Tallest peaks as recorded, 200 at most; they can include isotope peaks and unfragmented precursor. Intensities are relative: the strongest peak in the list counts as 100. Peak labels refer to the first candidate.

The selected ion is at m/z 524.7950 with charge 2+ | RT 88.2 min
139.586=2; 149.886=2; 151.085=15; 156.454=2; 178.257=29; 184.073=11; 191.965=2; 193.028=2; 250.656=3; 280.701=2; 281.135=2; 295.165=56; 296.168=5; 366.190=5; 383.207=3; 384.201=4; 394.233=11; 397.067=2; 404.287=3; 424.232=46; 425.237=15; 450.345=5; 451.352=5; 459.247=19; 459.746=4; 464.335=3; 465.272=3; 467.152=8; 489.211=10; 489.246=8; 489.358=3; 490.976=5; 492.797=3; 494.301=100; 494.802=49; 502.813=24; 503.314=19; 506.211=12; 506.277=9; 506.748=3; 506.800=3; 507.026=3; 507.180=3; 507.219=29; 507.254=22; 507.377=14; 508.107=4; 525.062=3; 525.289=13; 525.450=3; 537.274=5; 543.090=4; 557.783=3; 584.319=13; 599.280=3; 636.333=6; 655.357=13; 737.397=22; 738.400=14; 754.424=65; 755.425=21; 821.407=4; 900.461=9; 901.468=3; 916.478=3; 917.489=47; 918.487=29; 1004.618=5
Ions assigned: 295.17 (y(2)), 296.17 (y(2) 13C), 394.23 (y(3)), 465.27 (y(4)), 584.32 (b(5)), 636.33 (y(6)), 655.36 (b(6)), 737.40 (b(7)-NH3), 738.40 (b(7)-NH3 13C), 754.42 (b(7)), 755.43 (b(7) 13C), 900.46 (b(8)-NH3), 901.47 (b(8)-NH3 13C), 917.49 (b(8)), 918.49 (b(8) 13C)
Suggested sequence: LLWGNAVYL (prob. 99%)
Chemical formula: C52H77N11O12; Calculated monoisotopic mass: 1047.5753 Da; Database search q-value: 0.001; Protein: Kinesin-like protein KIF1B (KIF1B, O60333); Taxon: Homo sapiens; Neutral mass: 1047.575 Da; Residues the ladder does not order: L1-W3, G4-N5

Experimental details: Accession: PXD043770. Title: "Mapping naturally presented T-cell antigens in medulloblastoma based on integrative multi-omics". The sample under study is from Homo sapiens. Sample details: material: brain tumor tissue; clinical group: medulloblastoma; extract: HLA class I immunoprecipitation (W6/32). No enzymatic digestion preceded the measurement of these peptides. The peptide ions were fragmented by CID; the mass spectrometer was Orbitrap Fusion Lumos.